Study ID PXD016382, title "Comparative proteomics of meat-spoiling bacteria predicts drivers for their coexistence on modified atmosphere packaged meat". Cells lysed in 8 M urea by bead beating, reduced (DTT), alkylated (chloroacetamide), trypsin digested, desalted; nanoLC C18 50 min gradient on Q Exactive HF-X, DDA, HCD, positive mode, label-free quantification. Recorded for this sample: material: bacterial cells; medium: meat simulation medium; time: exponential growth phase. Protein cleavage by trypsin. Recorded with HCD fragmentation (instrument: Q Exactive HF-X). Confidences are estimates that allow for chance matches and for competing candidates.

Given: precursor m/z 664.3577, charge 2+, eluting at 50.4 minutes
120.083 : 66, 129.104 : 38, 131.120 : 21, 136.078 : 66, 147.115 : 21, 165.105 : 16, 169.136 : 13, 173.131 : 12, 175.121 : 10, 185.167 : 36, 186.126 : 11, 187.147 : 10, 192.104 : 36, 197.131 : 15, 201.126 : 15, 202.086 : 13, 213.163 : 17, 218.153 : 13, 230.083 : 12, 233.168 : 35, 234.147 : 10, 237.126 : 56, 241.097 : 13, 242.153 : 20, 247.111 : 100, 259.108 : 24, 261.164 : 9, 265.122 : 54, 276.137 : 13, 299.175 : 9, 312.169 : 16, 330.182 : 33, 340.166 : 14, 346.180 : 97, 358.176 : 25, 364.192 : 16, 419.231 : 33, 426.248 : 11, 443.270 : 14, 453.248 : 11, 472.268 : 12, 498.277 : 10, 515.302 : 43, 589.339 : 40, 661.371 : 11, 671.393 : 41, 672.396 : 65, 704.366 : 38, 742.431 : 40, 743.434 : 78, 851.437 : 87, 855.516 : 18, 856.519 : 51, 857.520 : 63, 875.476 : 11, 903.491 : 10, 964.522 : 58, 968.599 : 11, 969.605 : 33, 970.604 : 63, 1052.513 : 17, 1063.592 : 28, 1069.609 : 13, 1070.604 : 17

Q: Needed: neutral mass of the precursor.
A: It is 1326.701 Da, since (m/z − 1.00728) × 2 gives that value.

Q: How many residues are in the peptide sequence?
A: 12 residues in total.

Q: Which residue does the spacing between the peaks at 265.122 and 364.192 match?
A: Gap 99.070: valine (V), residue mass 99.068.

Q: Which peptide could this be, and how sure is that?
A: YTVIFDGINASK
Match confidence: 99%
Other possibilities: none

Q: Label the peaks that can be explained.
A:
147.115: y(1)
234.147: y(2)
419.231: y(4)
589.339: y(6)
704.366: y(7)
851.437: y(8)
964.522: y(9)
1063.592: y(10)
265.122: b(2)
364.192: b(3)
129.104: y(1)-H2O
247.111: b(2)-H2O
346.180: b(3)-H2O
237.126: a(2)
173.131: int(TV-CO)
185.167: int(VI-CO)
201.126: int(TV)
213.163: int(VI)
233.168: int(IF-CO)
261.164: int(IF)
299.175: int(INA)
120.083: Imm-F
136.078: Imm-Y
Likely co-fragmented peptide: GGSGVLLAGVPGVSR, 2+, precursor 663.39. Ions: y(1) 175.121, b(3) 202.086, b(4) 259.108, b(5) 358.176, y(5) 515.302, y(7) 671.393, y(8) 742.431, y(9) 855.516, y(10) 968.599